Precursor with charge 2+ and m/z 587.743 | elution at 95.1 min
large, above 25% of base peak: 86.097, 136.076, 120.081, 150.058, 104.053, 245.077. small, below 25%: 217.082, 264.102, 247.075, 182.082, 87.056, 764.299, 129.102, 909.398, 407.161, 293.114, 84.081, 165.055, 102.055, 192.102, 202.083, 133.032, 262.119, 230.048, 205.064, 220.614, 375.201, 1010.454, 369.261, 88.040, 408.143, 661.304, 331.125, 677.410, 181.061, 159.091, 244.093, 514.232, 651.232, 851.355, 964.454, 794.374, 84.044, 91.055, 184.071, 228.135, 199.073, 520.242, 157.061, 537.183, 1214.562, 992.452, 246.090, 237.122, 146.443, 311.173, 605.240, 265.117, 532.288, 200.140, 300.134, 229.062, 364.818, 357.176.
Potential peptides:
1. DEYENLFNM 0.99
Molecular formula: C51H71N11O19S
Theoretical neutral mass: 1173.4648 Da
Bonds covered: 6 of 8
Residues whose order the peaks leave open: D1-E2, L6-F7
Ion assignments:
y1 150.058
y2 264.102
b2 245.077
b3 408.143
b4 537.183
b5 651.232
y2-H2O 246.090
y2-NH3 247.075
a1 88.040
a2 217.082
int(NL-CO) 200.140
int(NL) 228.135
int(EN) 244.093
int(FN) 262.119
int(EY-CO) 265.117
int(EY) 293.114
int(ENL) 357.176
int(NLF) 375.201
int(YENL) 520.242
imm. E-H2O 84.044
imm. L/I 86.097
imm. N 87.056
imm. E 102.055
imm. M 104.053
imm. F 120.081
imm. Y 136.076

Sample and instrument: The sample comes from Homo sapiens. No protease step here; the peptides were measured undigested. MS/MS acquired on orbitrap.